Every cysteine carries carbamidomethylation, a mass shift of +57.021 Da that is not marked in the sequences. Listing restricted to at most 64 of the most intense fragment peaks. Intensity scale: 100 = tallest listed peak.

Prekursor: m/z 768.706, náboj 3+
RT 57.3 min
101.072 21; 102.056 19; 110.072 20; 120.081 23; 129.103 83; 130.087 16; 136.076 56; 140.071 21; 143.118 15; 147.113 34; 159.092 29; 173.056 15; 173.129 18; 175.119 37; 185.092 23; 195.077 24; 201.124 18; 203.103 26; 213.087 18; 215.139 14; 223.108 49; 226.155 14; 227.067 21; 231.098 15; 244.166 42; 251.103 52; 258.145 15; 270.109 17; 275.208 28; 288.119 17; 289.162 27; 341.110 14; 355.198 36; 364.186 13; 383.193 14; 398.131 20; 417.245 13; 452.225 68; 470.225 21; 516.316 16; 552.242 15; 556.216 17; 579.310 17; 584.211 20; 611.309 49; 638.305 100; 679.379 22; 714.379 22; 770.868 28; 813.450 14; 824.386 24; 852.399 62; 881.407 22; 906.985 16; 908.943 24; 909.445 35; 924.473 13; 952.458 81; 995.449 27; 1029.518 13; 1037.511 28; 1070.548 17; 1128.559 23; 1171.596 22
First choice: Q[+0.9840]TGLSLYSTSHGFYEEEVKK
Assignment confidence: almost certain
Alternatives: none close
Modified residues: deamidation on Q1; Elemental formula: C103H154N24O36; Theoretical neutral mass: 2303.0958 Da; Share of listed intensity explained: 42%; Source protein: Ethylmalonyl-CoA decarboxylase (ECHDC1, Q9NTX5); Residues: 26-45; Protein's organism: Homo sapiens; Neutral mass: 2303.096 Da
Marked peaks: 102.056 a1; 110.072 imm H; 120.081 imm F; 129.103 y1-H2O; 130.087 y1-NH3; 136.076 imm Y; 147.113 y1; 203.103 a2; 213.087 b2-H2O; 231.098 b2; 258.145 internal GLS; 270.109 b3-H2O; 275.208 y2; 288.119 b3; 364.186 internal SLY; 383.193 b4-H2O; 470.225 b5-H2O; 770.868 y13 2+; 852.399 y14 2+; 908.943 y15 2+; 909.445 y15 2+ isotope; 924.473 y7; 952.458 b9; 1037.511 y18 2+; 1128.559 y9

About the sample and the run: Sample from Homo sapiens. Experimental condition: material: kidney tissue; method: LC-MS/MS, Q Exactive HF. Peptide fragmentation: HCD.